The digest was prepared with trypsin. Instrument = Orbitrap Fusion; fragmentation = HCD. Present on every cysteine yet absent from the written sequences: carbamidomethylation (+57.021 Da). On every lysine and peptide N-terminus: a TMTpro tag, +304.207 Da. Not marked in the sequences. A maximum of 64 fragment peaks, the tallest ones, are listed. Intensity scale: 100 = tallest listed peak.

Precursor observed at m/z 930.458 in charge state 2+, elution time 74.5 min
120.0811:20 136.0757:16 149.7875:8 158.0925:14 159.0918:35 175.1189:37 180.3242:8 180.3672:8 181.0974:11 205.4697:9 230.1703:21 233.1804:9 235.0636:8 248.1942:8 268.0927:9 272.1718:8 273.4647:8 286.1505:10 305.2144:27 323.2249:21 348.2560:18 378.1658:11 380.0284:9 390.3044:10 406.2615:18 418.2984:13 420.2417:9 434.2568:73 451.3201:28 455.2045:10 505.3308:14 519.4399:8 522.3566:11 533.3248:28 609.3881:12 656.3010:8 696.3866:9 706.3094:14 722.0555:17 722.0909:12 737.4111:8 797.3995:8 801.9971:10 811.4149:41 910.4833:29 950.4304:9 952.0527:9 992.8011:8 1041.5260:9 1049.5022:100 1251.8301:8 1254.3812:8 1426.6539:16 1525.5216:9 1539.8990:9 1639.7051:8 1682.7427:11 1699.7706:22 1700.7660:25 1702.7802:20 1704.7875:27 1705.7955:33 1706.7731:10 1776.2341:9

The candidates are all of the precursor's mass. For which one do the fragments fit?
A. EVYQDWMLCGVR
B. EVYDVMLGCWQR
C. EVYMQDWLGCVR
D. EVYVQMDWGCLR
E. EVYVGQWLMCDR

B - EVYDVMLGCWQR.

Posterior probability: 99%
Peak labels: immonium Y (136.0757); y1-NH3 (158.0925); immonium W (159.0918); y1 (175.1189); y2-NH3 (286.1505); tag ion (305.2144); int VYD (378.1658); a1 (406.2615); b1 (434.2568); a2 (505.3308); b2 (533.3248); b3 (696.3866); y5 (706.3094); b4 (811.4149); b5 (910.4833); y7 (950.4304); b6 (1041.5260); y8 (1049.5022); y11 (1426.6539)